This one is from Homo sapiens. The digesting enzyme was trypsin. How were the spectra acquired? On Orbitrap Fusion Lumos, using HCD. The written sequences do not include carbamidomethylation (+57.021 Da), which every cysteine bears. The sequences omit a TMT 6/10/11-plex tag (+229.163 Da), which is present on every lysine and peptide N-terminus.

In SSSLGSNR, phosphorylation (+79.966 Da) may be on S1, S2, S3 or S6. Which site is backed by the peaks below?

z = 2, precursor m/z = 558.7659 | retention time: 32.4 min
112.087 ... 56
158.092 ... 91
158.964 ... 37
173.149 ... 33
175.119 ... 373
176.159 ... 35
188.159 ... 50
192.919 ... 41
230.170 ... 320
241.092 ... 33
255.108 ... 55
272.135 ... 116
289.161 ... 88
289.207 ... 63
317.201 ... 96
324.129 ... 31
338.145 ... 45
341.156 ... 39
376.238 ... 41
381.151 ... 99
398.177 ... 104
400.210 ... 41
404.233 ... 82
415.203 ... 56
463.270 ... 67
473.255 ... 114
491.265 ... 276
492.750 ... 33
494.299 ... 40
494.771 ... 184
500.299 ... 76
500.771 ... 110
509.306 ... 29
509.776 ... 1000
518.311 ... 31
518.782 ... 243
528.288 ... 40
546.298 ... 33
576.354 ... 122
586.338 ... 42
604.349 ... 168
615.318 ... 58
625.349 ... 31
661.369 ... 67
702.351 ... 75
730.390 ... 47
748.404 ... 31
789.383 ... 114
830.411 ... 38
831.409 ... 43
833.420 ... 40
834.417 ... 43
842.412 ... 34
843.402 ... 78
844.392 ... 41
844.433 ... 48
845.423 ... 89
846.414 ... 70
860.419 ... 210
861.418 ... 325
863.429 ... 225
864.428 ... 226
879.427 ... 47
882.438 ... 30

When tested against b3 at 491.265, b4 at 604.349 and b5 at 661.369, the placement at S6 holds and the placement at S3 does not. Agreement with b2 at 404.233, b3 at 491.265 and b4 at 604.349 is found for S6 but not for S2. Fits S6, not S1: b1 at 317.201, b3 at 491.265 and b4 at 604.349. The modification is placed on S6, which gives SSSLGS[Phospho]NR.

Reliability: confident, 99%
Annotation: imm. R-NH3 = 112.087; y1-NH3 = 158.092; y1 = 175.119; whole tag = 230.170; y2-NH3 = 272.135; y2 = 289.161; a1 = 289.207; b1 = 317.201; a2 = 376.238; b2 = 404.233; y4-H3PO4 = 415.203; a3 = 463.270; b3-H2O = 473.255; b3 = 491.265; precursor-H3PO4++ = 509.776; y5-H3PO4 = 528.288; a4 = 576.354; b4-H2O = 586.338; b4 = 604.349; y6-H3PO4 = 615.318; b5 = 661.369; y7-H3PO4 = 702.351; b6-H3PO4 = 730.390; b7-H3PO4 = 844.433